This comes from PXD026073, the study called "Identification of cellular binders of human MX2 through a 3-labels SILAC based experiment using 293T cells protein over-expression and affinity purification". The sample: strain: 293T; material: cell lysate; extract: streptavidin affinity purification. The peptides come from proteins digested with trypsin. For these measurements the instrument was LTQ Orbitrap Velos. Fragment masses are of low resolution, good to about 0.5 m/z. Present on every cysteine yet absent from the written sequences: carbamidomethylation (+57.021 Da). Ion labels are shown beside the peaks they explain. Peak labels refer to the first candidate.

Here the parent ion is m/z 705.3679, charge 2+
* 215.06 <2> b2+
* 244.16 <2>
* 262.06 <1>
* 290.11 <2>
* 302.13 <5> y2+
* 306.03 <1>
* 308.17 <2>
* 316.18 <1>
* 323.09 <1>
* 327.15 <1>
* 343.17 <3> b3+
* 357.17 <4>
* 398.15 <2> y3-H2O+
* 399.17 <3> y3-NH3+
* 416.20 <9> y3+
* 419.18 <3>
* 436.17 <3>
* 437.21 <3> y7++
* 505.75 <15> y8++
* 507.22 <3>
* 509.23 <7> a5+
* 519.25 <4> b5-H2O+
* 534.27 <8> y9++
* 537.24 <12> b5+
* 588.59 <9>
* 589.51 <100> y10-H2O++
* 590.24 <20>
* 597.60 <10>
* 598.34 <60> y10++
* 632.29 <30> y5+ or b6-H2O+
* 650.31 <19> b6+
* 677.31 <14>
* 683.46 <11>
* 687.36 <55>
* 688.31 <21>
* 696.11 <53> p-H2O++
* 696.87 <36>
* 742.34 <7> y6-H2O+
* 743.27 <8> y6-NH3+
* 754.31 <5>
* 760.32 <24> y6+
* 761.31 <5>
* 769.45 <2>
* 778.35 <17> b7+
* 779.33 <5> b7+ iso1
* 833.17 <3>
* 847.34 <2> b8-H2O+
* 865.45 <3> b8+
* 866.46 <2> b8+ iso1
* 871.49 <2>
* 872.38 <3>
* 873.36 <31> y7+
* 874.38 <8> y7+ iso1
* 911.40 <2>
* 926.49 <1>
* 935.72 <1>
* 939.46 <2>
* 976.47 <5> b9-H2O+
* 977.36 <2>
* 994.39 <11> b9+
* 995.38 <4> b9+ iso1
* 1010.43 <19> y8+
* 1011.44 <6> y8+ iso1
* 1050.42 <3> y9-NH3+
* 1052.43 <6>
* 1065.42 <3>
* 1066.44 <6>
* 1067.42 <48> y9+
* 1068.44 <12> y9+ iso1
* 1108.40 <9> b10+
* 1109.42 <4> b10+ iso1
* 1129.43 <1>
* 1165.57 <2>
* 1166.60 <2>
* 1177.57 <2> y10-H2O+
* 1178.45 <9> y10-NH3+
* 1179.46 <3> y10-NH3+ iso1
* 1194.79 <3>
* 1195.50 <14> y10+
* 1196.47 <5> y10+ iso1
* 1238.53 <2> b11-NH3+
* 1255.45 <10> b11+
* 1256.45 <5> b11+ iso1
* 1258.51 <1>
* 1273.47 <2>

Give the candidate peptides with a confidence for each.
TIQGHLQSENFK[Label:13C(6)15N(2)]
Conf.: 99%

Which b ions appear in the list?
b2, b3, b5, b6, b7, b8, b9, b10 and b11.

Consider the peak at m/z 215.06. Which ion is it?
What appears at m/z 215.06 is b2+, namely the first 2 residues (TI), charge 1+.

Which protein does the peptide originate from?
U2 snRNP-associated SURP motif-containing protein (U2SURP, O15042), residues 636 to 647.